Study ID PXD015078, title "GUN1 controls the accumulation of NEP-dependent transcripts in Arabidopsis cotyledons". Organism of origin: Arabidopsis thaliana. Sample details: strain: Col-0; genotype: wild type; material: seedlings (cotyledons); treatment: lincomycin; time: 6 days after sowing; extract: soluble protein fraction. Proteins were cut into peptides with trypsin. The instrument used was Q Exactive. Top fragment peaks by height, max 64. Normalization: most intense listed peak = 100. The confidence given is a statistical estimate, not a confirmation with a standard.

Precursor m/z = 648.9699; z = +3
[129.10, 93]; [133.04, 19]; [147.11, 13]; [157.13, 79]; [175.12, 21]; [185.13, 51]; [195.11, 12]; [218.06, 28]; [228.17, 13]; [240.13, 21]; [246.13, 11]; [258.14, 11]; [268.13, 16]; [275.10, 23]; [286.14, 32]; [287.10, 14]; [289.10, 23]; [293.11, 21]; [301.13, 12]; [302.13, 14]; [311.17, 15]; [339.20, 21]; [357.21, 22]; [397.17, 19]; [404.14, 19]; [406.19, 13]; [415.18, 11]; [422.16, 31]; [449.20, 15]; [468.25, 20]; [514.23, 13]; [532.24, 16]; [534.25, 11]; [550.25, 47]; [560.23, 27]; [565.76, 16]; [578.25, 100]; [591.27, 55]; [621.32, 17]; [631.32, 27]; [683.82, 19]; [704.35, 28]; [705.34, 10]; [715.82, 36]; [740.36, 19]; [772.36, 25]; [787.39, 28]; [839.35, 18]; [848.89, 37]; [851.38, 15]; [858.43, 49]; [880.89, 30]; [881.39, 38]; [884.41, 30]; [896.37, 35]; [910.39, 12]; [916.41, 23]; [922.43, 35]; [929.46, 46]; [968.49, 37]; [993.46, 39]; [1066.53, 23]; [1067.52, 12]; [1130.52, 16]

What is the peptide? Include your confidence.
IAGC[Carbamidomethyl]LGDQHAAM[Oxidation]LGQAC[Carbamidomethyl]R - secure

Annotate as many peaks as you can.
133.04 (immonium C(cam)); 157.13 (a2); 175.12 (y1); 185.13 (b2); 286.14 (int. LGD); 289.10 (int. AGC[Carbamidomethyl]); 406.19 (y3); 534.25 (y4); 565.76 (y10 2+); 591.27 (y5); 683.82 (y13-CH4SO 2+); 704.35 (y6); 715.82 (y13 2+); 740.36 (y14-CH4SO 2+); 772.36 (y14 2+); 787.39 (y7-CH4SO); 848.89 (y16-CH4SO 2+); 851.38 (y7); 858.43 (y8-CH4SO); 880.89 (y16 2+); 881.39 (y16 2+ M+1); 884.41 (y17-CH4SO 2+); 916.41 (y17 2+); 922.43 (y8); 929.46 (y9-CH4SO); 993.46 (y9); 1066.53 (y10-CH4SO); 1130.52 (y10)

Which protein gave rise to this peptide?
Glycerol kinase (GLPK, Q9M8L4), residues 249 to 266 (shared; other genes: 2).

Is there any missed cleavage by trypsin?
No site was missed.

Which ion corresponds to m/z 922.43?
It is y8 at m/z 922.43: the last 8 residues (AMLGQACR), charge 1+.